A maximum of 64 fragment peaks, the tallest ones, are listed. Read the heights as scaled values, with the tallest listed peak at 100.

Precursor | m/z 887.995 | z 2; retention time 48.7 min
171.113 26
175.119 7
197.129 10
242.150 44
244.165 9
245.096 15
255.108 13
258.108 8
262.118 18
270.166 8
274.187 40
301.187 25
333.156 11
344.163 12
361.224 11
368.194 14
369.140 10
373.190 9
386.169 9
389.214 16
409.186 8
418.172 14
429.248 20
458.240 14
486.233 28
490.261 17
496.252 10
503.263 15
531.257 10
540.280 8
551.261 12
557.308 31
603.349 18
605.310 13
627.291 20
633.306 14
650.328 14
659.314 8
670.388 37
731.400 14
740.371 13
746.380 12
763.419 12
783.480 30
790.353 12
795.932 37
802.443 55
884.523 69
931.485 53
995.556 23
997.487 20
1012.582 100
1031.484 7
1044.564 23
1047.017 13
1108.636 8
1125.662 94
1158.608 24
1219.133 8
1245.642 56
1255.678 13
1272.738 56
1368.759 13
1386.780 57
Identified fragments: b2 (171.113), b3 (242.150), y2 (244.165), internal FN (262.118), y3 (301.187), internal AFN (333.156), a4 (361.224), b4 (389.214), internal FNF (409.186), y4 (429.248), b5-NH3 (486.233), b5 (503.263), y5-NH3 (540.280), y5 (557.308), b6-NH3 (633.306), b6 (650.328), y6 (670.388), b7-NH3 (746.380), b7 (763.419), y7 (783.480), y8 (884.523), y9-NH3 (995.556), y9 (1012.582), y10-NH3 (1108.636), y10 (1125.662), y11 (1272.738), y12-H2O (1368.759), y12 (1386.780)
Proposed sequence: VAAFNFLQTLLQQGPK
Probability correct: 0.99
Next best: nothing close
Molecular formula: C83H131N21O22
Calculated monoisotopic mass: 1773.9778 Da
Explained intensity: 56%
Precursor neutral mass: 1773.975 Da
Residues whose order the peaks leave open: V1-A2, P15-K16

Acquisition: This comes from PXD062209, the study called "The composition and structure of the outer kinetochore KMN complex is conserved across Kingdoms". Species sampled: Arabidopsis thaliana. Sample conditions: material: cell suspension culture; extract: GSrhino affinity purification, on-bead digest. The digesting enzyme was trypsin. Run on Q Exactive.